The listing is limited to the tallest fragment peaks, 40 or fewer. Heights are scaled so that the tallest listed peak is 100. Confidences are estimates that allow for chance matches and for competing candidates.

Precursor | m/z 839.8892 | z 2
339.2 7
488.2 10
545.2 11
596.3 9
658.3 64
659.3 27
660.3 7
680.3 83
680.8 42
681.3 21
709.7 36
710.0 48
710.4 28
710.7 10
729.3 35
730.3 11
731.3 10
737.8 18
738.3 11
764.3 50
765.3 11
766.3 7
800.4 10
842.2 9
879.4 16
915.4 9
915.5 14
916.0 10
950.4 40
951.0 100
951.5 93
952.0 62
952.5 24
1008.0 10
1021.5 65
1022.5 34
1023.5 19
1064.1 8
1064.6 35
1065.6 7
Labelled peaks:
m/z 680.3: y13^2
m/z 1021.5: y9
m/z 658.3: b7
m/z 764.3: y6
m/z 950.4: y8
m/z 729.3: b8
m/z 1022.5: y9 iso1
m/z 659.3: b7 iso1
m/z 737.8: y14^2
m/z 879.4: y7
m/z 915.5: b10
m/z 765.3: y6 iso1
m/z 730.3: b8 iso1
m/z 545.2: b6
m/z 800.4: b9
m/z 488.2: b5
m/z 596.3: y11^2
Top hit: GFDPAGLAADPDTFER
Match confidence: high
Alternatives: none close
Mods: none | Chemical formula: C74H107N19O26 | Error: +0.2 ppm | Bond coverage: 8 of 15 | Measured neutral mass: 1677.764 Da | Stretches of unproven order: G1-F2, P4-A5, P11-R16

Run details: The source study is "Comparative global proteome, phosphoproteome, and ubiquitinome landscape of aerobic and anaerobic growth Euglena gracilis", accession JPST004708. This sample is of Euglena gracilis origin. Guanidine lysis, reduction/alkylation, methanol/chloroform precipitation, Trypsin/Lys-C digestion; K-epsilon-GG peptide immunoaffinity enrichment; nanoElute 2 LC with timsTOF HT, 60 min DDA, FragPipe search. The digesting enzyme was trypsin. Fragment tolerance: 0.5 m/z.